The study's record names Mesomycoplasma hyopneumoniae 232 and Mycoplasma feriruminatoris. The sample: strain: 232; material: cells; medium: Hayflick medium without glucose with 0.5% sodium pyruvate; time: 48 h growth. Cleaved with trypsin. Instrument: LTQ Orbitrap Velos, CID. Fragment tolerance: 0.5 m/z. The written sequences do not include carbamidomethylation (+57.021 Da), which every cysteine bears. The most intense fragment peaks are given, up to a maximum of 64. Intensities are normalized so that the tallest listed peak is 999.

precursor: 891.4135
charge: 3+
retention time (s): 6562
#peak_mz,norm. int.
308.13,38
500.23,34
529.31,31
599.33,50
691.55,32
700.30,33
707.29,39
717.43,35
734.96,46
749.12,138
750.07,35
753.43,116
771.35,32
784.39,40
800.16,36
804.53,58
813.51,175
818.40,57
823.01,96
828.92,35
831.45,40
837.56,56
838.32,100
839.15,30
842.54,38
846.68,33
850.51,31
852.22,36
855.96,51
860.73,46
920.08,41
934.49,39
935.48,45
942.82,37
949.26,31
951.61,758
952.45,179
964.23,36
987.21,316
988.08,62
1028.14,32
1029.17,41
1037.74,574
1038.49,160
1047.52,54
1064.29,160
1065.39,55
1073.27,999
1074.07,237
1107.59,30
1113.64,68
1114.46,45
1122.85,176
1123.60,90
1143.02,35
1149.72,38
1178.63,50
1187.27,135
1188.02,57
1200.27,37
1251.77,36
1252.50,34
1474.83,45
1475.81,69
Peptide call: GLEEVATAYLEDWDRPEFM(+15.99)QEK (probable, 90%); or GLEEVATAYLEDWDRP(+15.99)EFMQEK (outside chance, 5%)
Positional isomers that this scan does not fully resolve.
Formula: C118H174N28O41S; Precursor mass error: +2.8 ppm; Cleavages seen: 10 of 21; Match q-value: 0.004; Species: Mesomycoplasma hyopneumoniae; Measured neutral mass: 2671.219 Da; Termini: one end was not made by the enzyme; Residues whose order the peaks leave open: G1-L2, D12-K22
Peaks accounted for, taking the likeliest candidate: 599.33 [b6]; 700.30 [b7]; 749.12 [y11^2+]; 753.43 [b8-18]; 771.35 [b8]; 813.51 [y12^2+]; 934.49 [b9]; 951.61 [y14^2+]; 987.21 [y15^2+]; 1037.74 [y16^2+]; 1047.52 [b10]; 1064.29 [y17-18^2+ or y17-17^2+]; 1073.27 [y17^2+]; 1122.85 [y18^2+]; 1187.27 [y19^2+]; 1251.77 [y20^2+]